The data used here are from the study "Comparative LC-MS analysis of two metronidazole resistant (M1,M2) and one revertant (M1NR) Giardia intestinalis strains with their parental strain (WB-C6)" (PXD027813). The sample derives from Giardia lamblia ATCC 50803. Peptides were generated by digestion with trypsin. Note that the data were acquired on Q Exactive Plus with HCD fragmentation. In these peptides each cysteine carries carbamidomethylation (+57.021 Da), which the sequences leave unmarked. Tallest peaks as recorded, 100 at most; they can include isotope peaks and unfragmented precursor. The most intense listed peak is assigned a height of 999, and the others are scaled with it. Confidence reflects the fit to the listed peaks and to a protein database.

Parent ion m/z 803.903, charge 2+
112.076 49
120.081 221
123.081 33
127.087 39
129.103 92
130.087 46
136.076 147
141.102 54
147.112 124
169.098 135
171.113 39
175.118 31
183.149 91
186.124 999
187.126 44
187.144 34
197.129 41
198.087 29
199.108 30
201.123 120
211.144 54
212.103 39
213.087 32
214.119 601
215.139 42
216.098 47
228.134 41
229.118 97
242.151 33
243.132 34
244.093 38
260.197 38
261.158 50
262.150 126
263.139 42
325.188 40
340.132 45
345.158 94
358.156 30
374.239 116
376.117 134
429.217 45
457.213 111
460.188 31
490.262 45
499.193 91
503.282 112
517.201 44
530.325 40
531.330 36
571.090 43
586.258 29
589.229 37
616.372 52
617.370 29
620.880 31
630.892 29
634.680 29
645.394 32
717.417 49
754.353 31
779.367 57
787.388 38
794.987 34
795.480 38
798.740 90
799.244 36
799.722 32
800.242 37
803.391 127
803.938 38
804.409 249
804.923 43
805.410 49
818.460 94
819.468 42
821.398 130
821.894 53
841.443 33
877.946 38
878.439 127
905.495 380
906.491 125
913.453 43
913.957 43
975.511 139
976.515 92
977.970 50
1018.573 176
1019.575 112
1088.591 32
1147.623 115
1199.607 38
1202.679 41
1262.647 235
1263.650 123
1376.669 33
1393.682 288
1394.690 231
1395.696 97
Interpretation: NVMDELSTTLENLK (confident)
Elemental formula: C67H115N17O26S; Calculated mass: 1605.7920 Da; Explained intensity: 57%; Backbone bonds with an ion: 12 of 13; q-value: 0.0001; Order not fixed by the main ion series: N1-V2
Assigned peaks:
ion	m/z
a2	186.124
b2	214.119
y8	905.495
y12	1393.682
y11	1262.647
y12 isotope	1394.690
y9	1018.573
internal MDE	376.117
y8 isotope	906.491
y1	147.112
y11 isotope	1263.650
internal LS	201.123
y3	374.239
y10	1147.623
y4	503.282
y9 isotope	1019.575
y12 2nd isotope	1395.696
b3	345.158
y7	818.460
y1-H2O	129.103
y5	616.372
y6	717.417
internal EN-CO	216.098
y1-NH3	130.087
a2 isotope	187.126
y7 isotope	819.468
internal TL	215.139
internal TL-H2O	197.129
internal NL	228.134
internal EN	244.093
y2	260.197
b5	589.229
internal TL-CO	187.144
internal EL	243.132
y12-NH3	1376.669
b4	460.188
y5 isotope	617.370